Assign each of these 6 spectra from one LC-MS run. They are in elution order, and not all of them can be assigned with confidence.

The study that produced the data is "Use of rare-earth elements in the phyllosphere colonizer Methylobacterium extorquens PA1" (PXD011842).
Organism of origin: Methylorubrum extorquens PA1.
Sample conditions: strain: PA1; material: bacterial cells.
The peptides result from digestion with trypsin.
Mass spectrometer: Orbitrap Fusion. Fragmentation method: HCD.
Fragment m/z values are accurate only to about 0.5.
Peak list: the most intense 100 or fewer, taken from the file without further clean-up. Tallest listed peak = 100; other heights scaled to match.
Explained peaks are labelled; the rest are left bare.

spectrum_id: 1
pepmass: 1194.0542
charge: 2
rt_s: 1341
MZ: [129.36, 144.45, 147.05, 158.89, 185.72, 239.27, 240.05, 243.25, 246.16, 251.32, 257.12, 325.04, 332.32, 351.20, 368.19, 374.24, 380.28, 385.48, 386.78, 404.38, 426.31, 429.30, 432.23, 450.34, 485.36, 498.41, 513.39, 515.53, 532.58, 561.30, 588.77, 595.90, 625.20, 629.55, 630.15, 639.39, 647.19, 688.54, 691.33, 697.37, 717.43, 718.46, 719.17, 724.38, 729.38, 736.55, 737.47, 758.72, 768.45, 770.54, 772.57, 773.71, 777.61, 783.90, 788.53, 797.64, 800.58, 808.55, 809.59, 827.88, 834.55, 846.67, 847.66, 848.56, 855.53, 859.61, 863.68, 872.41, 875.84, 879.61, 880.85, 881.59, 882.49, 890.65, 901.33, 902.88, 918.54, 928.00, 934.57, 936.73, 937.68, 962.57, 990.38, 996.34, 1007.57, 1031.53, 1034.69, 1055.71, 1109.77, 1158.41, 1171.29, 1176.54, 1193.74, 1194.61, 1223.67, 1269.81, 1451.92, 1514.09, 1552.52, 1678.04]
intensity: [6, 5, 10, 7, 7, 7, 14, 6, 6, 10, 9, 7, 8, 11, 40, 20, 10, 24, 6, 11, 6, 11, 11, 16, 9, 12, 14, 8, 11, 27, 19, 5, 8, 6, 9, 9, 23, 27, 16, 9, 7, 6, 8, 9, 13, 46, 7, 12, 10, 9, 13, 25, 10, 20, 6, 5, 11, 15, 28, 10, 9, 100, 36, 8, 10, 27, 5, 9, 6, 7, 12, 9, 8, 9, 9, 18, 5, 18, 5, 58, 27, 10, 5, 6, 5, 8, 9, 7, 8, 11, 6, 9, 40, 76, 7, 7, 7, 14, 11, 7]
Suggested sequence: no peptide assigned

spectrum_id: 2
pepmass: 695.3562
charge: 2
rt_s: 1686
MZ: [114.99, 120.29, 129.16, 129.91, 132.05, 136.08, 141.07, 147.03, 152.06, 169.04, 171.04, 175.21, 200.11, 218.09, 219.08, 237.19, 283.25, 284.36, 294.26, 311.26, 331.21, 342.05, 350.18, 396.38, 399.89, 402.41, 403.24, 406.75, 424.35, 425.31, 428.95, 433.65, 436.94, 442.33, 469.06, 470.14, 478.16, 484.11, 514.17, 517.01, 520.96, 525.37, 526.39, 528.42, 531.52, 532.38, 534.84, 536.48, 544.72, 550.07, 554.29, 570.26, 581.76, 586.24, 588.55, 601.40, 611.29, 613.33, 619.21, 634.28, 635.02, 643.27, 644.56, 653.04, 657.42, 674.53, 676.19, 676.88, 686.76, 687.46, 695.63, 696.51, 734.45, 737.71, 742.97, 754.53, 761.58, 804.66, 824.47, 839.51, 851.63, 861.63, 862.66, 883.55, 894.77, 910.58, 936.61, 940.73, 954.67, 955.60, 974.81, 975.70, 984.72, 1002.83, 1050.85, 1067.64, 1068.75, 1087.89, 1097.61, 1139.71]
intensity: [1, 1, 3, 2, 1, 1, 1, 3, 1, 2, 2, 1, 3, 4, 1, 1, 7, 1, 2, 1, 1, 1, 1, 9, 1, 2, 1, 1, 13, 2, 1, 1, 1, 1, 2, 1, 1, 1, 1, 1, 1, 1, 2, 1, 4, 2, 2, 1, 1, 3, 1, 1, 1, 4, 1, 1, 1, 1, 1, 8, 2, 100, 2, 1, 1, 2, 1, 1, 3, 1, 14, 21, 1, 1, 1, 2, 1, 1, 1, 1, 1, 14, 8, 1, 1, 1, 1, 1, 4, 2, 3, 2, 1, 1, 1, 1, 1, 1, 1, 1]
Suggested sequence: no confident match

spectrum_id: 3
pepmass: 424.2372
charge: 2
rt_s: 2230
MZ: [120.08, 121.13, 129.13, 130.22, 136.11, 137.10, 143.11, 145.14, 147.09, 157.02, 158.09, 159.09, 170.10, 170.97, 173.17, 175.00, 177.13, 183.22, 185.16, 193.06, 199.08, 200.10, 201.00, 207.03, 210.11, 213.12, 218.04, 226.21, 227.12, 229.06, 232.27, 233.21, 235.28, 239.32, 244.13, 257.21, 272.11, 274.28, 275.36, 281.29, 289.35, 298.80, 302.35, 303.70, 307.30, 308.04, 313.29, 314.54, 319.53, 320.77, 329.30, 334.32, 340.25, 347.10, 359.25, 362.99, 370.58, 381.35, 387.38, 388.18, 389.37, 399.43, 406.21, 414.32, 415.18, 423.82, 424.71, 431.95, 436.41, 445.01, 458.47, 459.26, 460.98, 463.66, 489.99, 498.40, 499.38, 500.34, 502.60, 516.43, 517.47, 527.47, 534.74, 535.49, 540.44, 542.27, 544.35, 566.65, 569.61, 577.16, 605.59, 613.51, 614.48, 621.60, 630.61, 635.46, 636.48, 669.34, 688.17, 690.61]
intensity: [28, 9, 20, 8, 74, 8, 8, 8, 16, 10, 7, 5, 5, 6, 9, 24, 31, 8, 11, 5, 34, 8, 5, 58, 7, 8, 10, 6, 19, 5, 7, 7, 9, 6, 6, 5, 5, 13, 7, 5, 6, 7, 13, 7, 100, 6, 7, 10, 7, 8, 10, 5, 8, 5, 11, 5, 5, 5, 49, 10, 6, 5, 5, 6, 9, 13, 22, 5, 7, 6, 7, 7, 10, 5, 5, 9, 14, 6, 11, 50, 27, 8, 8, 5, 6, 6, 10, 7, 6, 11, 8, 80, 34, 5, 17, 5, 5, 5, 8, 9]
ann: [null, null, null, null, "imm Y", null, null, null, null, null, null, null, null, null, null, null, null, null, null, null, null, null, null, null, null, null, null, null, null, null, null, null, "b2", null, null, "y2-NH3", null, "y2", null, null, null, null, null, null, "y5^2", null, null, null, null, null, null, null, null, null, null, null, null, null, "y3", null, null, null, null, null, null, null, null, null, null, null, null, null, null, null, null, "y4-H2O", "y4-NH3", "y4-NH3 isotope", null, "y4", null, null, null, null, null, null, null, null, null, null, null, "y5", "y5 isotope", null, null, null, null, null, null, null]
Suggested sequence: AYPEIVR, probability 0.70

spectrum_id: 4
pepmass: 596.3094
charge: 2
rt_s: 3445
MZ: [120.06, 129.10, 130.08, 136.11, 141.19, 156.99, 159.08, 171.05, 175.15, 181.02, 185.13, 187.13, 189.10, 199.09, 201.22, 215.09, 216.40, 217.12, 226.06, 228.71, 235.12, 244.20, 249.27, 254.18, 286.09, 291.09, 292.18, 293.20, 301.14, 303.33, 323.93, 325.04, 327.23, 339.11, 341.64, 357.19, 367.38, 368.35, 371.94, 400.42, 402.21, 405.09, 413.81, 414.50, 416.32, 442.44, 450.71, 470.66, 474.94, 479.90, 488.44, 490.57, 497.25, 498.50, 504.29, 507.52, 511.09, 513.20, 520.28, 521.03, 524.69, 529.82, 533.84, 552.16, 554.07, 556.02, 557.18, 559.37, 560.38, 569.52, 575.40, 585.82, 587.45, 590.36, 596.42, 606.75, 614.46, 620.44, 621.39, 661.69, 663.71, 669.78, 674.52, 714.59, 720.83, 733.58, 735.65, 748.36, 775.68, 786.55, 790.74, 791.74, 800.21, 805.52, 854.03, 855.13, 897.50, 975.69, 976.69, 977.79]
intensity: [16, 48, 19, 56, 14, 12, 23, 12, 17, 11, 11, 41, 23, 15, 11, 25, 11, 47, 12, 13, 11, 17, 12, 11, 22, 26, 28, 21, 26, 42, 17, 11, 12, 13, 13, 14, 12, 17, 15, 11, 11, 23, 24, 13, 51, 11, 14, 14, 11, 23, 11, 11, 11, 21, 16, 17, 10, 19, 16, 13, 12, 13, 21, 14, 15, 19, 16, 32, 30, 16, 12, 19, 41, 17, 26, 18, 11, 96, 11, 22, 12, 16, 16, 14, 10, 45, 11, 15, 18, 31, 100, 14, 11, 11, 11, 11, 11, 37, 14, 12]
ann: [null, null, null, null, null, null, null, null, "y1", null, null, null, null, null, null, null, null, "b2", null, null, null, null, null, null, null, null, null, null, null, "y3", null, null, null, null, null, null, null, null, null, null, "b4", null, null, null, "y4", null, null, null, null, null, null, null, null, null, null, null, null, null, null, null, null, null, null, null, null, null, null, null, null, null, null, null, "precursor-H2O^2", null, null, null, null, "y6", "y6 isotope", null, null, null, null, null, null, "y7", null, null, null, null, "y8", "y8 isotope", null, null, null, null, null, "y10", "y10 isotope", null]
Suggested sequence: SEGQGLGFLAGR, probability 0.90
Chemical formula: C51H82N16O17; Backbone bonds with an ion: 7 of 11; Protein: Coenzyme A biosynthesis bifunctional protein CoaBC (coaBC, B7L2M7); Protein's organism: Methylorubrum extorquens

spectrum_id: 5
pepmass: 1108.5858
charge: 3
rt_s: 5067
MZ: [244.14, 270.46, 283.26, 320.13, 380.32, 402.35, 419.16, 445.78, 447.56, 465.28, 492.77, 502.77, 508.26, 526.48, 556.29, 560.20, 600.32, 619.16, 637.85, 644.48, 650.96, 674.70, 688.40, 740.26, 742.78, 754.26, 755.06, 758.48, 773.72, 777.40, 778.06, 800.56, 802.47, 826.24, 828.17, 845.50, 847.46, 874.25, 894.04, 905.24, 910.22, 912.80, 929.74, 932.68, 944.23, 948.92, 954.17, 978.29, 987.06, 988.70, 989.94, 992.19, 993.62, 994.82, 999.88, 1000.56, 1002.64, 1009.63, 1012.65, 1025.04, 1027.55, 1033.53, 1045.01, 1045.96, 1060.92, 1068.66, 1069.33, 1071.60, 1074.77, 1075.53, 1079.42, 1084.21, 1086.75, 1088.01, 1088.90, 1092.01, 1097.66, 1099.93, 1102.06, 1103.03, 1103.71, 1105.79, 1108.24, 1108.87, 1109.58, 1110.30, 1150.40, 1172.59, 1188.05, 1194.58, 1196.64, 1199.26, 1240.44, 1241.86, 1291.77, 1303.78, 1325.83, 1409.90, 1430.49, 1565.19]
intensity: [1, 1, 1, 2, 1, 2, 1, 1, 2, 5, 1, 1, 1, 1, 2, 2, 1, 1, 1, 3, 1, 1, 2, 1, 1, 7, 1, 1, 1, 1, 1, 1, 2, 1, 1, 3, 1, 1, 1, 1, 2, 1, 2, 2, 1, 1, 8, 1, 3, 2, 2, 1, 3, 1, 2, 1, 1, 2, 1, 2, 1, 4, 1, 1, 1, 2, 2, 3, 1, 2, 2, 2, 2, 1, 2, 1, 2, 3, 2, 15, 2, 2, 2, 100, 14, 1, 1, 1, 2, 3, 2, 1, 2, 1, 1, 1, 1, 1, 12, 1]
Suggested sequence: unknown

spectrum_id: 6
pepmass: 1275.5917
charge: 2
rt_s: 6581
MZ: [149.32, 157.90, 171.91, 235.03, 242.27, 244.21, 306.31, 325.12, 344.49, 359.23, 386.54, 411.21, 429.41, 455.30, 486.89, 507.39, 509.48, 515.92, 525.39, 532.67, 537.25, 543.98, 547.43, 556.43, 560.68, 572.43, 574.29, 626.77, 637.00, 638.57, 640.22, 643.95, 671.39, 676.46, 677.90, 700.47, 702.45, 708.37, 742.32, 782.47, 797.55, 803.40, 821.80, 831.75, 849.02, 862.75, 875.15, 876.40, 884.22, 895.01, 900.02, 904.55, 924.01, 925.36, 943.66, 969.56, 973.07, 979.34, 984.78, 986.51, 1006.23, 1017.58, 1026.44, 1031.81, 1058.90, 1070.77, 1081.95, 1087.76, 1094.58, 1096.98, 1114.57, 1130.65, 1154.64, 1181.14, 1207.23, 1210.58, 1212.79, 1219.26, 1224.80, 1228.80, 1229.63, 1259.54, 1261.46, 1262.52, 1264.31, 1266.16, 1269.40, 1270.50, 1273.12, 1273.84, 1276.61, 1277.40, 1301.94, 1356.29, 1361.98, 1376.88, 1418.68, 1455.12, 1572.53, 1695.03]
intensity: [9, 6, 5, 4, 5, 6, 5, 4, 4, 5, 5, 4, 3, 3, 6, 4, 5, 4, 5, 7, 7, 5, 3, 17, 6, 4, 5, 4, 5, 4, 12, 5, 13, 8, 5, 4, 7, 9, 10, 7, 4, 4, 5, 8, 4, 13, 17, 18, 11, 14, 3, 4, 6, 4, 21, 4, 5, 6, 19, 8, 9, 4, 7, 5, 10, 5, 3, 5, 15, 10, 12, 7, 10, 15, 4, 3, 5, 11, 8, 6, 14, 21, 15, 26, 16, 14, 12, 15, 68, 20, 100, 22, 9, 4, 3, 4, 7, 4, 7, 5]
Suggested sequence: unknown